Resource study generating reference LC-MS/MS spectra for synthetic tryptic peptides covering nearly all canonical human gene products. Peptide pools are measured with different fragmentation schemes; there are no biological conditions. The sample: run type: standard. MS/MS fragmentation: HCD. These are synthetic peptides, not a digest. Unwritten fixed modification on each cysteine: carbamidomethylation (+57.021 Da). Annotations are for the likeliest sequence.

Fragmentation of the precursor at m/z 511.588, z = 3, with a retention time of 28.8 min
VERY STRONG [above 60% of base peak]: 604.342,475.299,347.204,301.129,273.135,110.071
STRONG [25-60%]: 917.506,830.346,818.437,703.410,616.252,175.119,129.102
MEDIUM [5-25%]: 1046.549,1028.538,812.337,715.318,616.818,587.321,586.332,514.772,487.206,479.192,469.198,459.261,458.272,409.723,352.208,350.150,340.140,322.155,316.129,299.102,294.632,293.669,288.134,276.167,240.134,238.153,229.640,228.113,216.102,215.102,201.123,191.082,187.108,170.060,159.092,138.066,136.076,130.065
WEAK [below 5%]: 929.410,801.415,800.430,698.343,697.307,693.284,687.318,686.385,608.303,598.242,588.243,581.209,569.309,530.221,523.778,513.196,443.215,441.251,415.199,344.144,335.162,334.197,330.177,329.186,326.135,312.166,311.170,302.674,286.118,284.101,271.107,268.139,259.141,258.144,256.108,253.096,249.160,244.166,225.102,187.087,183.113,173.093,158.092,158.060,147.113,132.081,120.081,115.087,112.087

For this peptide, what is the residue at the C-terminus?
Arginine [R].

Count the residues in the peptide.
The peptide is 12 residues long.

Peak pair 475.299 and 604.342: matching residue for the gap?
That is a gap of 129.043, so it matches glutamate (E) (residue mass 129.043).

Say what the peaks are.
[(110.07, "Imm-H"), (112.09, "Imm-R-NH3"), (136.08, "Imm-Y"), (158.09, "y_1-NH3"), (159.09, "Imm-W"), (173.09, "int AT"), (175.12, "y_1"), (187.11, "int VD-CO"), (215.10, "int VD"), (229.64, "y_4-NH3^2"), (238.15, "y_4^2"), (240.13, "int EK-H2O"), (258.14, "int EK"), (259.14, "y_2-NH3"), (273.14, "a_2"), (276.17, "y_2"), (288.13, "int WE-CO"), (293.67, "y_5-H2O^2"), (301.13, "b_2"), (302.67, "y_5^2"), (316.13, "int WE"), (322.16, "int YW-CO"), (326.14, "int EVD-H2O"), (330.18, "y_3-NH3"), (344.14, "int EVD"), (347.20, "y_3"), (350.15, "int YW"), (352.21, "y_6^2"), (409.72, "y_7^2"), (415.20, "int WEV"), (443.22, "int EVDV"), (458.27, "y_4-NH3"), (459.26, "y_8^2"), (469.20, "b_3-H2O"), (475.30, "y_4"), (479.19, "int YWE"), (487.21, "b_3"), (514.77, "y_9-H2O^2"), (523.78, "y_9^2"), (530.22, "int WEVD"), (586.33, "y_5-H2O"), (587.32, "y_5-NH3"), (598.24, "b_4-H2O"), (604.34, "y_5"), (608.30, "y_10-NH3^2"), (616.25, "b_4"), (616.82, "y_10^2"), (686.39, "y_6-NH3"), (697.31, "b_5-H2O"), (698.34, "y_11^2"), (703.41, "y_6"), (715.32, "b_5"), (800.43, "y_7-H2O"), (801.42, "y_7-NH3"), (812.34, "b_6-H2O"), (818.44, "y_7"), (830.35, "b_6"), (917.51, "y_8"), (929.41, "b_7"), (1028.54, "y_9-H2O"), (1046.55, "y_9")]

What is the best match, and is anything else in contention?
#1 HYWEVDVEKATR [0.99]

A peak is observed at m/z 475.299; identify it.
The peak at m/z 475.299 comes from y_4, that is, the last 4 residues (KATR), charge 1+.